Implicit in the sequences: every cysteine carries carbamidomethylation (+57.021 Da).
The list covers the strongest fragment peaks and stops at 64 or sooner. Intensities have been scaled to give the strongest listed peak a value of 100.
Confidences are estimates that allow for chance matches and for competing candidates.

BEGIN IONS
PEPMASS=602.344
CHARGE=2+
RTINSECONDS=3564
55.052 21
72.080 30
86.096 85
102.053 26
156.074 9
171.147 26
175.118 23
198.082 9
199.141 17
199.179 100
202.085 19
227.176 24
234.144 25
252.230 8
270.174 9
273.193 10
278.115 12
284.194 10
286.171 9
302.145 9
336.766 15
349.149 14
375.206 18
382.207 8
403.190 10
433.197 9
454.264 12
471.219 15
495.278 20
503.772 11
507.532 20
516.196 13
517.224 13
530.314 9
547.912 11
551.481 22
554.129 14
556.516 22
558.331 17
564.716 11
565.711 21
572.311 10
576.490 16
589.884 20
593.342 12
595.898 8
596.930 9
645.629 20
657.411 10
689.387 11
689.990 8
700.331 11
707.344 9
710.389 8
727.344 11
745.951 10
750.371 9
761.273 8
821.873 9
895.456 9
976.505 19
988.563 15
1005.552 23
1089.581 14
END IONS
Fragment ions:
175.118,y1
657.411,y6
1005.552,y9
199.141,b2
286.171,b3
382.207,b4-H2O
171.147,a2
593.342,precursor-H2O(2+)
349.149,int(SNF)
72.080,imm(V)
86.096,imm(L/I)
Best match: VVSNFIAQAVR (confidence 0.25); or VVSNFVAQAIR (confidence 0.15); or VVSNFVAQALR (confidence 0.15)

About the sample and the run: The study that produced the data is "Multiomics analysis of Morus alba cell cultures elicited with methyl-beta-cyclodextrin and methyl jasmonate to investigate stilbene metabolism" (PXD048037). Source organism: Morus alba. Lyophilized cells washed, phenol protein extraction, methanol/ammonium acetate precipitation, trypsin digestion, C18 cleanup; Agilent 1290 UHPLC with AdvanceBio Peptide mapping column, 3-40% ACN gradient, 6550 iFunnel Q-TOF, Auto MS/MS top 20, label-free. Enzyme used for proteolysis: trypsin. Fragmentation: CID; instrument: 6550 iFunnel Q-TOF LC/MS.